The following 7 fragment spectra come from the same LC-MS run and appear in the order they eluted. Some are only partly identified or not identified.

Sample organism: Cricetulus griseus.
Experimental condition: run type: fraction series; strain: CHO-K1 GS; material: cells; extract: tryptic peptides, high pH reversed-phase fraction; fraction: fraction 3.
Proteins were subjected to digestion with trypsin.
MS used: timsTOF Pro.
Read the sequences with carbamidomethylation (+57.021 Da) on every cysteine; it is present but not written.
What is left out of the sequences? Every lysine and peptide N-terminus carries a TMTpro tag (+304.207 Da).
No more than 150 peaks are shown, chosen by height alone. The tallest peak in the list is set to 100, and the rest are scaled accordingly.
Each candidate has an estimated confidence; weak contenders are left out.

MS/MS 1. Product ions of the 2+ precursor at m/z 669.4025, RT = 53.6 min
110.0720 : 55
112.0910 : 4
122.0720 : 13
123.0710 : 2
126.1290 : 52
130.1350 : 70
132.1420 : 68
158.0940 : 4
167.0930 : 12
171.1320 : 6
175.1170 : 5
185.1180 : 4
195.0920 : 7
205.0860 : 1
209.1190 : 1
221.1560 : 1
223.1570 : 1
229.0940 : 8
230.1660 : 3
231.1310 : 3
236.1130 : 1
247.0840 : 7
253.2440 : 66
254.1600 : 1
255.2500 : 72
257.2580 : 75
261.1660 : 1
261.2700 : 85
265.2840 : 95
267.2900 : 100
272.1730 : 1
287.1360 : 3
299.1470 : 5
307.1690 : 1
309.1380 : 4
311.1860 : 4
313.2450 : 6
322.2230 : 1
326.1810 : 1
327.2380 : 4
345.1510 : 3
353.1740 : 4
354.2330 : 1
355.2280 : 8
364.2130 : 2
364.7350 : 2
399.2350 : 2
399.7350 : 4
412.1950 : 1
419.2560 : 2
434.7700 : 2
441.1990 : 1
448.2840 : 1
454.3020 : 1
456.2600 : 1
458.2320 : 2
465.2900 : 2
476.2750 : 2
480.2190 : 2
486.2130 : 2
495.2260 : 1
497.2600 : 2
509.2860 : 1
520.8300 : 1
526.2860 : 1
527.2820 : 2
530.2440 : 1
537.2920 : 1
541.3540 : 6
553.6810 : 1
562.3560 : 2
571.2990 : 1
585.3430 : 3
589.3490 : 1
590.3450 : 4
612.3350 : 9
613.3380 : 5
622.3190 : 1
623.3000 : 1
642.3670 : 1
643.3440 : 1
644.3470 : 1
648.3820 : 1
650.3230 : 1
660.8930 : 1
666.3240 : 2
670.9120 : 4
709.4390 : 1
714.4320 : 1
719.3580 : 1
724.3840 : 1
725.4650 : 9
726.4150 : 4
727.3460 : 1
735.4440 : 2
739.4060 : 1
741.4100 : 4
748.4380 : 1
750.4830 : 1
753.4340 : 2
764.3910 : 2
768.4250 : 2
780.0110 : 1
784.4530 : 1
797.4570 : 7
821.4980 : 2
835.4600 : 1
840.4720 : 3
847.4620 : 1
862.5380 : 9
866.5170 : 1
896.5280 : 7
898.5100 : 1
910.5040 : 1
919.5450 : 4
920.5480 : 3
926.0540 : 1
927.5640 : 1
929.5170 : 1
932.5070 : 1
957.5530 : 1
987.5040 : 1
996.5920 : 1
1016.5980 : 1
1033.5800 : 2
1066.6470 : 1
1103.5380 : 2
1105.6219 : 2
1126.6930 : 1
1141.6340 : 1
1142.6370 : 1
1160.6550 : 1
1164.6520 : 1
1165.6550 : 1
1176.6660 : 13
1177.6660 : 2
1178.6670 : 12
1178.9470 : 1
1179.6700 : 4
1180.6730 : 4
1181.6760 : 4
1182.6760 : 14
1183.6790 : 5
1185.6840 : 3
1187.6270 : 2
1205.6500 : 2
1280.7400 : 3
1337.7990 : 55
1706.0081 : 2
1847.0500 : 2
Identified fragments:
| m/z | ion |
|---|---|
| 175.1170 | y1 |
| 272.1730 | y2 |
| 541.3540 | y5 |
| 725.4650 | y7 |
| 862.5380 | y8 |
| 919.5450 | y9 |
| 419.2560 | b1 |
| 476.2750 | b2 |
| 726.4150 | b4 |
| 797.4570 | b5 |
| 399.2350 | b5^2 |
| 896.5280 | b6 |
| 1066.6470 | b8 |
| 158.0940 | y1-NH3 |
| 254.1600 | y2-H2O |
| 326.1810 | y3-NH3 |
| 448.2840 | a2 |
| 585.3430 | a3 |
| 660.8930 | p-NH3^2 |
| 1337.7990 | p |
| 110.0720 | imm. H |
| 126.1290 | reporter |
| 130.1350 | reporter |
| 132.1420 | reporter |
| 920.5480 | y9 13C |
Candidate: NGHLAVVAPR, probability 90%
Elemental formula: C53[13C]7H101N17[15N]2O15; Monoisotopic mass: 1336.7900 Da; Organism: Cricetulus griseus; Order not shown by the fragments: V7-A8

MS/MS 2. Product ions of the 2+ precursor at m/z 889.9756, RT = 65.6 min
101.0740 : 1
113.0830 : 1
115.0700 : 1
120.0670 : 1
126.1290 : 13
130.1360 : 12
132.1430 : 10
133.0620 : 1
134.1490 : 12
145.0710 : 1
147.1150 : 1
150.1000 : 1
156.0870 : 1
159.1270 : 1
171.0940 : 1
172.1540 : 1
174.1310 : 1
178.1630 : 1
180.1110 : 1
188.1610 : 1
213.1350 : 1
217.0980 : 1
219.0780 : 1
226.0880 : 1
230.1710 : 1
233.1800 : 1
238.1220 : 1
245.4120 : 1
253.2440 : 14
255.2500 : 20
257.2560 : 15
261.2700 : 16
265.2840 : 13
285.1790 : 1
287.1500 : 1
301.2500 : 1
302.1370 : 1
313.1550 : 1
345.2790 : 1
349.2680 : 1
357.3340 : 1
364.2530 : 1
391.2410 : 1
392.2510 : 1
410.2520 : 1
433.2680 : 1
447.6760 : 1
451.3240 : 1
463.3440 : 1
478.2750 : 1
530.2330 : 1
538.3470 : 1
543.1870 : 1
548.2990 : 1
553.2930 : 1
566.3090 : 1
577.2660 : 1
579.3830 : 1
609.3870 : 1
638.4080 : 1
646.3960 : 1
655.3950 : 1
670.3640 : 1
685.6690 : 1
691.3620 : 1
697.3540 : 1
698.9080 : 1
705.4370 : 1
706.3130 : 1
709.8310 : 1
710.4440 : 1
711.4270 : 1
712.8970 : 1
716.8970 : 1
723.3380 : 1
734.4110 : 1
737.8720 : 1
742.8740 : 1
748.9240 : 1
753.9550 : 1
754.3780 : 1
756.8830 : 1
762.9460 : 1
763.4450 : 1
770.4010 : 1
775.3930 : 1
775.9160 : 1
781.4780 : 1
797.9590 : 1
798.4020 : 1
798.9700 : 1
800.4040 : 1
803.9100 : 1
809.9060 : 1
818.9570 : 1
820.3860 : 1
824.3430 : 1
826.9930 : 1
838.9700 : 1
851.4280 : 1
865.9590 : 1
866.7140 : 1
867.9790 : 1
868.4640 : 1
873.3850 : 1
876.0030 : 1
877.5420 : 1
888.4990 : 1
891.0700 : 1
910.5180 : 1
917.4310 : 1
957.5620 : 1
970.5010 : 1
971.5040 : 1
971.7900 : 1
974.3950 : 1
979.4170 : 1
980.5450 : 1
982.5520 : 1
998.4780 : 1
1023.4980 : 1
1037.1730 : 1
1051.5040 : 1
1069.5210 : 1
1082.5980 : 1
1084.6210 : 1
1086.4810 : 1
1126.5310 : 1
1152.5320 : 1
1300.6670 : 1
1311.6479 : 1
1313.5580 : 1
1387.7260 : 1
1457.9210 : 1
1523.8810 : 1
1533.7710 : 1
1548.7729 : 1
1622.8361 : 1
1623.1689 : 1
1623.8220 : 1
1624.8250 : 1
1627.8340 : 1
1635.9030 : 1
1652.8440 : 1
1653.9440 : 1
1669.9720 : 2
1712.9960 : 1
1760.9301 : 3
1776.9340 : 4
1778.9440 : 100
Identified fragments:
| m/z | ion |
|---|---|
| 451.3240 | y1 |
| 538.3470 | y2 |
| 609.3870 | y3 |
| 710.4440 | y4 |
| 781.4780 | y5 |
| 910.5180 | y6 |
| 1082.5980 | y8 |
| 1300.6670 | y10 |
| 1387.7260 | y11 |
| 392.2510 | b1 |
| 566.3090 | b3 |
| 697.3540 | b4 |
| 798.4020 | b5 |
| 998.4780 | b7 |
| 1069.5210 | b8 |
| 548.2990 | b3-H2O |
| 851.4280 | b6-H2O |
| 1051.5040 | b8-H2O |
| 1152.5320 | b9-H2O |
| 364.2530 | a1 |
| 770.4010 | a5 |
| 1778.9440 | p |
| 126.1290 | reporter |
| 130.1360 | reporter |
| 132.1430 | reporter |
| 134.1490 | reporter |
Candidate: SSSMTAEATASK, probability 60%

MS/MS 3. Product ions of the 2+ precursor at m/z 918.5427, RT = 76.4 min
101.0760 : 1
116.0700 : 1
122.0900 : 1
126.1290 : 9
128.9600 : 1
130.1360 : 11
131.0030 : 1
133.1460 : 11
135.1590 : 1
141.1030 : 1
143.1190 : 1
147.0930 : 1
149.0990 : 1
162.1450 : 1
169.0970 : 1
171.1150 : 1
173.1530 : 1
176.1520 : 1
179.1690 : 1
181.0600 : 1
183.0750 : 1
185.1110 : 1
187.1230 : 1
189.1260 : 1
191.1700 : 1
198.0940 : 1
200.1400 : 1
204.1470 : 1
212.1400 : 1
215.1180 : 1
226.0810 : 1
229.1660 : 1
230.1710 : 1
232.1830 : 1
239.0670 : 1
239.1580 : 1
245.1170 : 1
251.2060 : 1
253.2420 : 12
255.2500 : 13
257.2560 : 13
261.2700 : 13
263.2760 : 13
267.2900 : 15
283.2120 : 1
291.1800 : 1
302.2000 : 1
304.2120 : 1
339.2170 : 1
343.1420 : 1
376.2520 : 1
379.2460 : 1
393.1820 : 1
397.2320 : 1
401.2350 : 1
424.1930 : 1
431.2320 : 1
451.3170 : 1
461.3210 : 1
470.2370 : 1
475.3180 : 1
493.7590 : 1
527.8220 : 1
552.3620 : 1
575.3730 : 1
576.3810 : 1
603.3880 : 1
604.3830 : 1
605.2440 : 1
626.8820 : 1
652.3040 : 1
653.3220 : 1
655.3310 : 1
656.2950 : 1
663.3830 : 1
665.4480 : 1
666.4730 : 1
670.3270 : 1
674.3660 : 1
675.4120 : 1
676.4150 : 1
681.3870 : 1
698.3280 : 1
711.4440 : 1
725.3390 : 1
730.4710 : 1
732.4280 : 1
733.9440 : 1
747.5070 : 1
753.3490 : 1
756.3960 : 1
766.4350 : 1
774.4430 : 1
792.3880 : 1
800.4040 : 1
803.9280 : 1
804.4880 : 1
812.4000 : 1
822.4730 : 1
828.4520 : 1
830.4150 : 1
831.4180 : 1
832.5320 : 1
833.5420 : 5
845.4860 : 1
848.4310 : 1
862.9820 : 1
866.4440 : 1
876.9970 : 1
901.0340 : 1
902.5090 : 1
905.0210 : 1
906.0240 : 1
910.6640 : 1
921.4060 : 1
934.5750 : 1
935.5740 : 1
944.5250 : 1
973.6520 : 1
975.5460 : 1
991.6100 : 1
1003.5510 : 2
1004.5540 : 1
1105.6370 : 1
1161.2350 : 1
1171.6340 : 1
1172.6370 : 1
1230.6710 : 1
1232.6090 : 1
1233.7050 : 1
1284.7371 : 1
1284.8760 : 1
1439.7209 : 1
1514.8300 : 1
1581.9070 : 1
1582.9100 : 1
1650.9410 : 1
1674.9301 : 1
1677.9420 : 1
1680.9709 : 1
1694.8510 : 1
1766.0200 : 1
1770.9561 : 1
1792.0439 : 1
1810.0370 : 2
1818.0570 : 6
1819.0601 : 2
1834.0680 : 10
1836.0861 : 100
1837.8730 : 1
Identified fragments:
| m/z | ion |
|---|---|
| 451.3170 | y1 |
| 552.3620 | y2 |
| 665.4480 | y3 |
| 833.5420 | y5 |
| 934.5750 | y6 |
| 991.6100 | y7 |
| 1105.6370 | y8 |
| 1233.7050 | y9 |
| 681.3870 | y10^2 |
| 376.2520 | b1 |
| 475.3180 | b2 |
| 603.3880 | b3 |
| 845.4860 | b5 |
| 902.5090 | b6 |
| 1003.5510 | b7 |
| 1171.6340 | b9 |
| 1284.7371 | b10 |
| 828.4520 | b5-NH3 |
| 1836.0861 | p |
| 126.1290 | reporter |
| 130.1360 | reporter |
| 133.1460 | reporter |
| 135.1590 | reporter |
| 935.5740 | y6 13C |
| 1004.5540 | b7 13C |
| 1172.6370 | b9 13C |
Candidate: AVQQNGTPAITK, probability 90%
Elemental formula: C68[13C]14H140N18[15N]4O24; Monoisotopic mass: 1835.0762 Da; Organism: Cricetulus griseus; Order not shown by the fragments: P8-A9

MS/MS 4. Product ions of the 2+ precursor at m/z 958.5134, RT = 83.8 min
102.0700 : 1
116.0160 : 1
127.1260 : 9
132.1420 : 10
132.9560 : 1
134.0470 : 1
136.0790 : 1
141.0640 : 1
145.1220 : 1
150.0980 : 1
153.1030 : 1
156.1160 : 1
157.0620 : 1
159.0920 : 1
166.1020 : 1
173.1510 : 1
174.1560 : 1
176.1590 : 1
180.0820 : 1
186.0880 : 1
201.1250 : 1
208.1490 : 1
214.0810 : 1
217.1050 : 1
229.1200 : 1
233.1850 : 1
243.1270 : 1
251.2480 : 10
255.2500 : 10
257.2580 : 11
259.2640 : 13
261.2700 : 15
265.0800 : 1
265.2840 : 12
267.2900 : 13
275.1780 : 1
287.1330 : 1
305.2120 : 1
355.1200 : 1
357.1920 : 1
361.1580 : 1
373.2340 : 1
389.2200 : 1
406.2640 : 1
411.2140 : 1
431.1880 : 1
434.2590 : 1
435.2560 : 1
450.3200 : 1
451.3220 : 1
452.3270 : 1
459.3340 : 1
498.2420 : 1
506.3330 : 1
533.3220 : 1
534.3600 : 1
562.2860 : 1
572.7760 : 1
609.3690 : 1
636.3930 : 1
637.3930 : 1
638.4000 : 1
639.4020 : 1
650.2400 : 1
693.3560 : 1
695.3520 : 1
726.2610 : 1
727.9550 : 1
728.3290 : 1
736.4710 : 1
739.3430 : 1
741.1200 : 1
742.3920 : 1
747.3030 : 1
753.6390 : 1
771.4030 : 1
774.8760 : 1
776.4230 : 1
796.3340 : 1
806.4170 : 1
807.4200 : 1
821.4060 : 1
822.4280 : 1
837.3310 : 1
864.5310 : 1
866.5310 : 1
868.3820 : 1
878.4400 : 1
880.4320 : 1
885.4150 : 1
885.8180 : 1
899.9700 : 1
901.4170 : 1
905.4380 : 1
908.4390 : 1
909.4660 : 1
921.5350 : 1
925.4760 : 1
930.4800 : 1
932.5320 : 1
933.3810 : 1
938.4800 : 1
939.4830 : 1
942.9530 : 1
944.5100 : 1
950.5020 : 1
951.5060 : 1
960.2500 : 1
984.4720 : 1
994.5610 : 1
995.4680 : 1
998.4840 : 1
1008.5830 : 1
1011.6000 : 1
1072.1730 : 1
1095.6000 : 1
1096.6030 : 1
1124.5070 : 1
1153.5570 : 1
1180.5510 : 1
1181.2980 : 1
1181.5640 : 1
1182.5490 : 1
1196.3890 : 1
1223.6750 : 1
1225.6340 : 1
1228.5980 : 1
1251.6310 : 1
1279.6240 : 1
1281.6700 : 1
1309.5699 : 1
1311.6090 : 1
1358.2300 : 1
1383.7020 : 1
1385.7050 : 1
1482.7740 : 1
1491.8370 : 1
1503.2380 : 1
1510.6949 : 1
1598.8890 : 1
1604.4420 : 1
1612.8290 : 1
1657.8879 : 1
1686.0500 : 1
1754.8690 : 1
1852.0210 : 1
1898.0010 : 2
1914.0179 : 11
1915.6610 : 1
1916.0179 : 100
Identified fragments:
| m/z | ion |
|---|---|
| 451.3220 | y1 |
| 637.3930 | y2 |
| 736.4710 | y3 |
| 864.5310 | y4 |
| 921.5350 | y5 |
| 1008.5830 | y6 |
| 1095.6000 | y7 |
| 1223.6750 | y8 |
| 1383.7020 | y9 |
| 1482.7740 | y10 |
| 434.2590 | b1 |
| 533.3220 | b2 |
| 693.3560 | b3 |
| 821.4060 | b4 |
| 908.4390 | b5 |
| 995.4680 | b6 |
| 1180.5510 | b8 |
| 1279.6240 | b9 |
| 406.2640 | a1 |
| 1251.6310 | a9 |
| 1916.0179 | p |
| 159.0920 | imm. W |
| 305.2120 | cleaved tag |
| 127.1260 | reporter |
| 132.1420 | reporter |
| 452.3270 | y1 13C |
| 638.4000 | y2 13C |
| 639.4020 | y2 13C2 |
| 1096.6030 | y7 13C |
| 1181.5640 | b8 13C |
Candidate: EVCQSSGQVWK, probability 60%

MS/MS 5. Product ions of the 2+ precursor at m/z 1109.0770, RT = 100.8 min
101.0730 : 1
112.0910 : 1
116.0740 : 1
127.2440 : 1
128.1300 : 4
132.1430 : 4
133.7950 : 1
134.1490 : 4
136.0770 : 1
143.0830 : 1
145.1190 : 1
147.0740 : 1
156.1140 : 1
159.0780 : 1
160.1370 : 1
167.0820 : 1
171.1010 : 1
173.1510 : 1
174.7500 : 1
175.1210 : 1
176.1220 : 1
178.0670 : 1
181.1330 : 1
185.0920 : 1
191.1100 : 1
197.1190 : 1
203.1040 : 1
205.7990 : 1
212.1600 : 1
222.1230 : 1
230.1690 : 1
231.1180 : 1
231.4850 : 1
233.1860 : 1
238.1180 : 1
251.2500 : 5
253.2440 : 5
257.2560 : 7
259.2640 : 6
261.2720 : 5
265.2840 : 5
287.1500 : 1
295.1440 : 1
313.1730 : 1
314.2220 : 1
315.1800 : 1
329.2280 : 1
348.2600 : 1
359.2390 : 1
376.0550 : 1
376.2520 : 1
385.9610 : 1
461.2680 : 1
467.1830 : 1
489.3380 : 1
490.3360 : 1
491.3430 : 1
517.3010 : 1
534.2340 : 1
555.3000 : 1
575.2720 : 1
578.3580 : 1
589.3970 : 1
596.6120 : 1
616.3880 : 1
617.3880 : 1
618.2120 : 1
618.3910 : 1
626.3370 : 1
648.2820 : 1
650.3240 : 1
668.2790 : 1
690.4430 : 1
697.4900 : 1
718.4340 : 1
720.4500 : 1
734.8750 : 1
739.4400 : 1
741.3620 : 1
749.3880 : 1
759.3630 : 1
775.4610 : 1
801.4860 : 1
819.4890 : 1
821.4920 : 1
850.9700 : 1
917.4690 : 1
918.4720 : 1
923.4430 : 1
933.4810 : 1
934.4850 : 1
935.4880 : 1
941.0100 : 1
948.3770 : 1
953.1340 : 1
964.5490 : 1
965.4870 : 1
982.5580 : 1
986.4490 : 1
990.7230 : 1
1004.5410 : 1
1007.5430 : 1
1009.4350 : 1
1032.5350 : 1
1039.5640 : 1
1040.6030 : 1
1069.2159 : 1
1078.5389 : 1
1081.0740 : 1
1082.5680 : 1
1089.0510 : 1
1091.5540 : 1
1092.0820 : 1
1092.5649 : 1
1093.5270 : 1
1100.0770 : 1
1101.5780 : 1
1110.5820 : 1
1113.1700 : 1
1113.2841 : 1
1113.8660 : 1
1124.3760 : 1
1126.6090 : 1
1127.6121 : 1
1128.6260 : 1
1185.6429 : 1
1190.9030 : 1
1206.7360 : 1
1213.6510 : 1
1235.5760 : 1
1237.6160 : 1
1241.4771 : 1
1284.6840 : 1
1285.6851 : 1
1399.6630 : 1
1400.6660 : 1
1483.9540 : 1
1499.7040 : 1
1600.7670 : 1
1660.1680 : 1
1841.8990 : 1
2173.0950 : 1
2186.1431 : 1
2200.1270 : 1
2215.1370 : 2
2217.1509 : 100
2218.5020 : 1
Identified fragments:
| m/z | ion |
|---|---|
| 175.1210 | y1 |
| 359.2390 | y3 |
| 517.3010 | y5 |
| 749.3880 | y7 |
| 933.4810 | y9 |
| 1091.5540 | y11 |
| 1499.7040 | y15 |
| 1600.7670 | y16 |
| 1841.8990 | y18 |
| 376.2520 | b1 |
| 489.3380 | b2 |
| 617.3880 | b3 |
| 718.4340 | b4 |
| 819.4890 | b5 |
| 982.5580 | b6 |
| 1039.5640 | b7 |
| 1126.6090 | b8 |
| 1213.6510 | b9 |
| 1284.6840 | b10 |
| 741.3620 | y15-H2O^2 |
| 801.4860 | b5-H2O |
| 964.5490 | b6-H2O |
| 348.2600 | a1 |
| 589.3970 | a3 |
| 690.4430 | a4 |
| 1185.6429 | a9 |
| 1100.0770 | p-H2O^2 |
| 2217.1509 | p |
| 136.0770 | imm. Y |
| 128.1300 | reporter |
| 132.1430 | reporter |
| 134.1490 | reporter |
| 176.1220 | y1 13C |
| 618.3910 | b3 13C |
| 934.4850 | y9 13C |
| 935.4880 | y9 13C2 |
| 1092.5649 | y11 13C |
| 1127.6121 | b8 13C |
| 1285.6851 | b10 13C |
Candidate: ALQTTYGSSAPSMTSAALR, probability 60%

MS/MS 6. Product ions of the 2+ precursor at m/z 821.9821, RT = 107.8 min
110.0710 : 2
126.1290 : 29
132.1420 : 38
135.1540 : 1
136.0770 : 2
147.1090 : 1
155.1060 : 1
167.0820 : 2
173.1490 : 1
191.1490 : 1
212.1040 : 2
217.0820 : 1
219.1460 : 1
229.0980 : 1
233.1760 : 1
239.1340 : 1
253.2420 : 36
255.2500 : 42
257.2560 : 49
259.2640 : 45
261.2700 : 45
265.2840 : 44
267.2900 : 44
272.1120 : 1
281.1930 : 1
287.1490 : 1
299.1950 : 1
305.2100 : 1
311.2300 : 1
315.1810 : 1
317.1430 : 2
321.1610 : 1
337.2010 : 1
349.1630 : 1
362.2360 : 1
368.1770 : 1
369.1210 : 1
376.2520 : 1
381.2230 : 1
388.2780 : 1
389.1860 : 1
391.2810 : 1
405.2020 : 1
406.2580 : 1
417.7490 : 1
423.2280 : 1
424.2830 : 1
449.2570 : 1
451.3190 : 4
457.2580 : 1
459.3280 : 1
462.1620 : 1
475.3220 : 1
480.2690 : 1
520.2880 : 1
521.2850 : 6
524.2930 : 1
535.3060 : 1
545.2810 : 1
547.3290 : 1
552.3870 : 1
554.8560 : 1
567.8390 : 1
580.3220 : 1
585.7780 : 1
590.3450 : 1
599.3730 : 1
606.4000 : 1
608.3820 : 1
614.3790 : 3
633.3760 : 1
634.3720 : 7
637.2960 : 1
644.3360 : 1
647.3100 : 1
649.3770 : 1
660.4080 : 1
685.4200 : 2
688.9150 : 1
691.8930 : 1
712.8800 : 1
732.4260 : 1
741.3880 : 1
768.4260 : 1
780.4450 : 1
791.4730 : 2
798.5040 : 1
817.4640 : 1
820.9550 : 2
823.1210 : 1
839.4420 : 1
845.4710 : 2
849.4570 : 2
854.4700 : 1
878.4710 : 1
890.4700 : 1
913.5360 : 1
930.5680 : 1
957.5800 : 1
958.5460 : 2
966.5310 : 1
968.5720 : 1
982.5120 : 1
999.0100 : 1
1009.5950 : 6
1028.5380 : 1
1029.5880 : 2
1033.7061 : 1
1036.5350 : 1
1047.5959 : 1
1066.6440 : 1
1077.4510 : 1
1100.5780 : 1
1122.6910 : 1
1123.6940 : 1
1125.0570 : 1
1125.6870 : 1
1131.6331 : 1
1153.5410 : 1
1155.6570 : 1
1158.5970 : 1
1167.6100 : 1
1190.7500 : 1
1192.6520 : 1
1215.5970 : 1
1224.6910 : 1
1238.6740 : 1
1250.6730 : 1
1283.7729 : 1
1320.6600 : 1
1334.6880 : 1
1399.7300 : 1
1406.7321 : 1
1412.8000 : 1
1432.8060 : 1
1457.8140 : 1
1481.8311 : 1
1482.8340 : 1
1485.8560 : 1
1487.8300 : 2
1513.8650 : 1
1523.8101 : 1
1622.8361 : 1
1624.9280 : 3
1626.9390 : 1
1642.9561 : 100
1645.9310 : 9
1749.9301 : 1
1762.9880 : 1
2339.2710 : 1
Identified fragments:
| m/z | ion |
|---|---|
| 451.3190 | y1 |
| 614.3790 | y2 |
| 685.4200 | y3 |
| 798.5040 | y4 |
| 1009.5950 | y6 |
| 1122.6910 | y7 |
| 406.2580 | b1 |
| 521.2850 | b2 |
| 634.3720 | b3 |
| 845.4710 | b5 |
| 958.5460 | b6 |
| 1029.5880 | b7 |
| 1192.6520 | b8 |
| 1642.9561 | p |
| 136.0770 | imm. Y |
| 126.1290 | reporter |
| 132.1420 | reporter |
| 135.1540 | reporter |
| 1123.6940 | y7 13C |
Candidate: TDLPNLAYK, probability 90%
Elemental formula: C63[13C]14H125N13[15N]4O21; Monoisotopic mass: 1641.9587 Da; Order not shown by the fragments: P4-N5

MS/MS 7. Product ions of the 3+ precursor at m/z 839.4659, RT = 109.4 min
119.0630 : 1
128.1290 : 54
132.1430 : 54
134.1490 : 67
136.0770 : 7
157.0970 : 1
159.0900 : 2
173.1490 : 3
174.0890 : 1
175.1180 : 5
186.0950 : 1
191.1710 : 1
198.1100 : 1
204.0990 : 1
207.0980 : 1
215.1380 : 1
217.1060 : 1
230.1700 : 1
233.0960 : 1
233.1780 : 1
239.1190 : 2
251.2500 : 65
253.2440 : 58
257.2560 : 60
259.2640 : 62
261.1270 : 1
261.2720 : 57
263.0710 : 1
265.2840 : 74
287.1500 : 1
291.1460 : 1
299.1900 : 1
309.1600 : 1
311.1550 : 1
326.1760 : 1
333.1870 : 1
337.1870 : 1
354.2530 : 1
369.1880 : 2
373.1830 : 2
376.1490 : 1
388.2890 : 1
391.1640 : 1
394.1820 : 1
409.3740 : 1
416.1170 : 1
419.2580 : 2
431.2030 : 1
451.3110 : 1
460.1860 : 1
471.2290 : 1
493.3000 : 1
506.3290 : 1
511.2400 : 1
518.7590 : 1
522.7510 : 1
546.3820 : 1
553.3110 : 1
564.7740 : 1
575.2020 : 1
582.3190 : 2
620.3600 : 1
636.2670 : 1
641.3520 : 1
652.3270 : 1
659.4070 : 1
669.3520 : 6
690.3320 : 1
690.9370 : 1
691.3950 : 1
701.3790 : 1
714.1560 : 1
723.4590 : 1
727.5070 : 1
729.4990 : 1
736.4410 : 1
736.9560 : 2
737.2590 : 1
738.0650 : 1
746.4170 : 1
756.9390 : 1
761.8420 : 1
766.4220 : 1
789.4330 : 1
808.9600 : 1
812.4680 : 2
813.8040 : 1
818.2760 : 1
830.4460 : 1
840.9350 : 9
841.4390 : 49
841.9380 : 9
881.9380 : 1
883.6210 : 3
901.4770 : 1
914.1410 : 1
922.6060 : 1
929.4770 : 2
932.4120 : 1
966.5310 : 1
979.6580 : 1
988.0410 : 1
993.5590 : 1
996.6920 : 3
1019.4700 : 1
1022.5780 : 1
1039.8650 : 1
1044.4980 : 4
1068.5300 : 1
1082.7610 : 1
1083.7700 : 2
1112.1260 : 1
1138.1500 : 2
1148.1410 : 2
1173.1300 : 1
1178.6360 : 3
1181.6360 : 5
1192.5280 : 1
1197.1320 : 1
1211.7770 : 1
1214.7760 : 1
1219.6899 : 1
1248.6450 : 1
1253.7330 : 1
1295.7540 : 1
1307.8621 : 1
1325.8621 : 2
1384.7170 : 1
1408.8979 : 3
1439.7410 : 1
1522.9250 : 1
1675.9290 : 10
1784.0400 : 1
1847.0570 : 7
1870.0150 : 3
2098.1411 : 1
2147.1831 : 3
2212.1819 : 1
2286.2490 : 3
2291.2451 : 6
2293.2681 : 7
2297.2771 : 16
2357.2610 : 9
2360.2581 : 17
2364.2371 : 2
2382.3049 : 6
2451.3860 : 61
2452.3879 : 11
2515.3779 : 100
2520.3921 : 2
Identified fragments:
| m/z | ion |
|---|---|
| 451.3110 | y1 |
| 883.6210 | y2 |
| 996.6920 | y3 |
| 1325.8621 | y6 |
| 736.9560 | y7^2 |
| 2098.1411 | y12 |
| 419.2580 | b1 |
| 582.3190 | b2 |
| 669.3520 | b3 |
| 929.4770 | b5 |
| 1044.4980 | b6 |
| 1307.8621 | y6-H2O |
| 1408.8979 | y7-CH4SO |
| 1784.0400 | y10-CH4SO |
| 652.3270 | b3-NH3 |
| 641.3520 | a3 |
| 901.4770 | a5 |
| 136.0770 | imm. Y |
| 128.1290 | reporter |
| 132.1430 | reporter |
| 134.1490 | reporter |
Candidate: NYSPYDM[+15.9949]LESIKK, probability 90%
Elemental formula: C95[13C]21H185N19[15N]6O33S; Monoisotopic mass: 2515.3814 Da; Organism: Cricetulus griseus; Order not shown by the fragments: P4-Y5, L8-S10